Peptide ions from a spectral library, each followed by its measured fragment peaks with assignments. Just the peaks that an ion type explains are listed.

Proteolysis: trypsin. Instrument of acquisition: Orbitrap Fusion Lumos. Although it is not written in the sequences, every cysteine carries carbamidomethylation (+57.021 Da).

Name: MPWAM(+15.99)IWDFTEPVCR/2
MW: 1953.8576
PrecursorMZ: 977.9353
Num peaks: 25
104.052 16 immonium M
120.080 8 immonium F
159.091 45 immonium W
175.118 16 y1
201.106 9 a2
229.100 11 b2
256.143 14 PW-28 internal
284.141 38 PW internal
318.123 15 y2-17
335.154 8 y2
355.176 20 PWA internal
415.180 41 b3
486.217 22 b4
502.210 28 PWAM(+15.99) internal
514.245 20 y4-17
531.271 76 y4
633.264 11 b5
660.311 16 y5
761.362 24 y6
908.425 86 y7
1023.452 60 y8
1209.531 100 y9
1322.612 37 y10
1405.658 41 y11-64
1476.688 30 y12-64
Probability correct: 99%

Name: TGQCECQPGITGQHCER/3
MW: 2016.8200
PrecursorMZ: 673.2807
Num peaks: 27
101.071 12 immonium Q
110.071 3 immonium H
131.081 3 a2
133.043 5 immonium C(cam)
159.076 6 b2
175.118 6 y1
287.134 7 b3
304.161 5 y2
447.165 4 b4
450.109 6 CEC internal
464.191 8 y3
578.171 3 QCEC internal
601.251 13 y4
632.795 5 y11-18^2
729.304 4 y5
786.330 26 y6
866.358 4 y14^2
887.377 53 y7
1000.471 4 y8
1057.484 17 y9
1137.510 5 y10-17
1154.535 100 y10
1265.572 12 y11-17
1282.592 3 y11
1442.628 4 y12
1714.680 3 b15
1841.744 3 y15-18
Probability correct: 99%

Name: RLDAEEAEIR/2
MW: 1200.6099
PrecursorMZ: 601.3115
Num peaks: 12
175.119 4 y1
288.202 6 y2
385.217 2 b3
488.278 1 y4
714.337 2 b6
817.404 3 y7
897.394 1 b8-17
914.418 9 b8
932.425 1 y8
1027.484 2 b9
1045.505 1 y9
1201.605 100 p
Probability correct: 99%

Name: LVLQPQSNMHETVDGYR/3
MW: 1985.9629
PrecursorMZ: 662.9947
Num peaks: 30
101.071 2 immonium Q
110.071 2 immonium H
175.119 3 y1
185.165 28 a2
198.124 3 QP-28 internal
213.159 23 b2
226.118 7 QP internal
242.150 10 LQ internal
326.243 4 b3
341.218 2 VLQ internal
395.203 22 y3
427.193 2 PQSN internal
510.228 4 y4
558.237 2 PQSNM internal
609.301 3 y5
695.293 2 PQSNMH internal
709.810 3 y12-18^2
758.335 4 y13-18^2
822.367 7 y7-17
839.387 12 y7
976.446 19 y8
1107.490 6 y9
1221.530 3 y10
1290.541 3 y11-18
1308.559 27 y11
1436.617 8 y12
1516.653 12 y13-17
1533.672 100 y13
1644.709 22 y14-17
1774.808 3 y15
Probability correct: 99%

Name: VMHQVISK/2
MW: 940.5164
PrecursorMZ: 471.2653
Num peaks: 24
104.053 5 immonium M
110.071 22 immonium H
129.102 19 y1-18
130.086 14 y1-17
147.113 13 y1
203.121 100 a2
215.139 6 y4-17^2
216.134 4 y2-18
231.116 43 b2
234.144 18 y2
266.124 24 HQ internal
347.231 8 y3
365.192 31 HQV internal
368.173 8 b3
478.277 12 HQVI internal
496.233 13 b4
595.303 13 b5
680.390 5 a6
693.396 6 y6-18
708.383 6 b6
711.413 97 y6
795.418 2 b7
842.452 70 y7
941.522 17 p
Probability correct: 99%

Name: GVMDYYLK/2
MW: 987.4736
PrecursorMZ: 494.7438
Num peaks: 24
104.053 18 immonium M
129.102 100 a2
130.086 5 y1-17
136.076 16 immonium Y
147.113 11 y1
157.097 15 b2
219.079 2 MD-28 internal
242.185 2 y2-18
247.074 9 MD internal
251.102 3 DY-28 internal
260.196 16 y2
279.097 7 DY internal
299.137 4 YY-28 internal
327.132 5 YY internal
410.137 29 MDY internal
423.262 9 y3
442.159 9 DYY internal
555.244 3 DYYL internal
573.199 8 MDYY internal
586.321 22 y4
683.342 1 y5-18
684.323 1 y5-17
701.350 31 y5
832.389 51 y6
Probability correct: 99%